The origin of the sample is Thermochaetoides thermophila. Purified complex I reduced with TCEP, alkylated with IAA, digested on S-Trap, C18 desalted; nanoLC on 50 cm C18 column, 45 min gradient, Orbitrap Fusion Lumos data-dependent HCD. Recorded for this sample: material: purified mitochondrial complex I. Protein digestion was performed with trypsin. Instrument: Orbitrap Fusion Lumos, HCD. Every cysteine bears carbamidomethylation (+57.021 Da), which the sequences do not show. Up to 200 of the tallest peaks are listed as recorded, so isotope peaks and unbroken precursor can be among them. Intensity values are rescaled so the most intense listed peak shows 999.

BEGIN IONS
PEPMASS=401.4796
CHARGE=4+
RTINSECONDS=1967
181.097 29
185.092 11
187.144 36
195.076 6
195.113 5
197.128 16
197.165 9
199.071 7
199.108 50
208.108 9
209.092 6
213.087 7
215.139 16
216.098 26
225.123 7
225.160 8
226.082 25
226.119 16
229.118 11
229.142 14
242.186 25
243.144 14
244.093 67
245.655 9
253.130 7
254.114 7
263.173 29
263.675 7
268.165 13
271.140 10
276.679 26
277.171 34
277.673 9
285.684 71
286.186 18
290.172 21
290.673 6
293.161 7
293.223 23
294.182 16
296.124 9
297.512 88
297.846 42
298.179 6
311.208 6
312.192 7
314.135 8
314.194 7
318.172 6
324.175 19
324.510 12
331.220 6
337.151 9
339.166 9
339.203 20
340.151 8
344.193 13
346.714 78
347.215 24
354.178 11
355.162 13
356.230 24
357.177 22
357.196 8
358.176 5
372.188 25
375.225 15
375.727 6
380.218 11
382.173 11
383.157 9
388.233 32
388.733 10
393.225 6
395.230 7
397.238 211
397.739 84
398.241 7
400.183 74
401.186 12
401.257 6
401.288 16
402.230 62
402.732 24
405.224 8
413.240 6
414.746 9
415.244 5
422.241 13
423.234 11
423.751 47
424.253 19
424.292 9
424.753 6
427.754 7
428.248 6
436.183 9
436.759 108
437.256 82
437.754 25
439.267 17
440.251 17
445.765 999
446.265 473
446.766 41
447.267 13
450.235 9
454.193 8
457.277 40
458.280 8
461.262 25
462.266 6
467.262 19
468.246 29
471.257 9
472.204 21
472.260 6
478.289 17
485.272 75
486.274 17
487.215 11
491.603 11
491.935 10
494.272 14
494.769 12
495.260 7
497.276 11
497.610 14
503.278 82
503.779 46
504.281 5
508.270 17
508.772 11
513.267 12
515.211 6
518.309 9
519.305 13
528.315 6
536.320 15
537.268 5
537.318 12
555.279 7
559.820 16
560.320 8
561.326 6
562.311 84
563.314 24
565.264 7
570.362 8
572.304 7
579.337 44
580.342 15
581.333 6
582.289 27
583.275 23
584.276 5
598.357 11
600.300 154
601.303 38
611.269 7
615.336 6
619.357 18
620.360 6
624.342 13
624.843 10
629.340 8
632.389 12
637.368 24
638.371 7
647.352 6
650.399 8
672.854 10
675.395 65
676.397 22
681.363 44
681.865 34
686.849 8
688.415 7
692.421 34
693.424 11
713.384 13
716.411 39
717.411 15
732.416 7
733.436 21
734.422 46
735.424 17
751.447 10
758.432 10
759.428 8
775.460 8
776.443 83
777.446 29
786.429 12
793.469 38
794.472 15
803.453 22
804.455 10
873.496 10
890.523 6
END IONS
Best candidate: IKNELDPTLTFRR (very strong, 99%)
Formula: C71H119N21O21
Precursor mass error: +0.2 ppm
Share of listed intensity explained: 72%
Bond coverage: 11 of 12
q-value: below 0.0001
Residues whose order the peaks leave open: none
Assigned peaks: 445.77 (y7++), 446.27 (y7++ 13C), 397.24 (y6++), 436.76 (y7-H2O++), 297.51 (y7+++), 562.31 (y4-NH3), 397.74 (y6++ 13C), 776.44 (y6-NH3), 503.28 (y8++), 437.26 (y7-NH3++), 346.71 (y5++), 485.27 (b4), 244.09 (int NE), 675.40 (y5-NH3), 199.11 (int PT), 503.78 (y8++ 13C), 681.36 (y11++), 579.34 (y4), 297.85 (y7+++ 13C), 446.77 (y7++ 13C2), 457.28 (a4), 716.41 (int PTLTFR), 793.47 (y6), 187.14 (int TL-CO), 692.42 (y5), 681.87 (y11++ 13C), 388.23 (y6-H2O++), 181.10 (int PT-H2O), 468.25 (b4-NH3), 777.45 (y6-NH3 13C), 216.10 (int NE-CO), 437.75 (y7-NH3++ 13C), 226.08 (int NE-H2O), 372.19 (int KNE), 242.19 (b2), 461.26 (y3-NH3), 563.31 (y4-NH3 13C), 347.22 (y5++ 13C), 356.23 (b3), 357.18 (int NEL), 676.40 (y5-NH3 13C), 472.20 (int NELD), 290.17 (y4++), 339.20 (b3-NH3), 467.26 (b4-H2O), 486.27 (b4 13C), 478.29 (y3), 215.14 (int TL), 197.13 (int TL-H2O), 294.18 (int PTL-H2O), 559.82 (y9++), 717.41 (int PTLTFR 13C), 580.34 (y4 13C), 794.47 (y6 13C), 243.14 (int KN), 494.27 (y8-H2O++), 497.61 (y12+++ 13C), 624.34 (y10++), 713.38 (b6), 447.27 (y7++ 13C3), 494.77 (y8-H2O++ 13C), 185.09 (int DP-CO), 693.42 (y5 13C), 354.18 (int KNE-H2O), 229.12 (int LD), 497.28 (y12+++), 598.36 (b5), 624.84 (y10++ 13C), 873.50 (y7-NH3), 388.73 (y6-H2O++ 13C), 672.85 (y11-NH3++), 339.17 (int NEL-H2O), 518.31 (int LTFR), 296.12 (int DPT-H2O), 357.20 (b6++), 775.46 (y6-H2O), 570.36 (a5), 225.16 (b2-NH3), 560.32 (y9++ 13C), 458.28 (a4 13C), 314.14 (int DPT), 405.22 (int TFR), 314.19 (y2-NH3), 398.24 (y6++ 13C2), 312.19 (int PTL), 213.09 (int DP), 298.18 (y7+++ 13C2), 615.34 (y10-H2O++), 331.22 (y2), 890.52 (y7), 290.67 (y4++ 13C), 561.33 (y4-H2O), 413.24 (int PTLT), 581.33 (b5-NH3), 462.27 (y3-NH3 13C), 504.28 (y8++ 13C2)